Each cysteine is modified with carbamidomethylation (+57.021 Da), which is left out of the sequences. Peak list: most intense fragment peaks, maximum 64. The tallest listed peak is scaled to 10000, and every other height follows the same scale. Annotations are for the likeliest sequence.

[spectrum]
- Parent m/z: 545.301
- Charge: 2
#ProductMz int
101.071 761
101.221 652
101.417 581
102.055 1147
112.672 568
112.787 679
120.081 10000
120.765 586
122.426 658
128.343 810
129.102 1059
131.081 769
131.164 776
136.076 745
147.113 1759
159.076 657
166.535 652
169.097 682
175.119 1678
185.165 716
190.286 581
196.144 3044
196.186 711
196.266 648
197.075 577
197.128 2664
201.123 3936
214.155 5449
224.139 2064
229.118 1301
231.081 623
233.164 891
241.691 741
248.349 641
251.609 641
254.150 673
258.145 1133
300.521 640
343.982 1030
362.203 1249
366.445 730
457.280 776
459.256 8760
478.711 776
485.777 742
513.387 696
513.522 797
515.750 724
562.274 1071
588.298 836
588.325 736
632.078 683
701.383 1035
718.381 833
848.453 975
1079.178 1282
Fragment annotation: 101.071: a1+, 102.055: immonium E, 120.081: immonium F, 129.102: y1-H2O+, 147.113: y1+, 214.155: a2+, 224.139: b2-H2O+, 258.145: y2-NH3+, 362.203: y3+, 459.256: y4+, 588.298: y5+, 701.383: y6+, 848.453: y7+
Rank 1: QLFLEPSQK, 99%
Elemental formula: C50H80N12O15
Calculated mass: 1088.5866 Da
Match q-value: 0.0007

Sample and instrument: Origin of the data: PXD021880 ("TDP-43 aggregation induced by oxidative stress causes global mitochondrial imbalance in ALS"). The biological material was derived from Mus musculus. Peptides were generated by digestion with trypsin. Data acquired on Q Exactive HF. Multiply charged fragments may be listed at their singly charged m/z, since the data were charge-deconvoluted.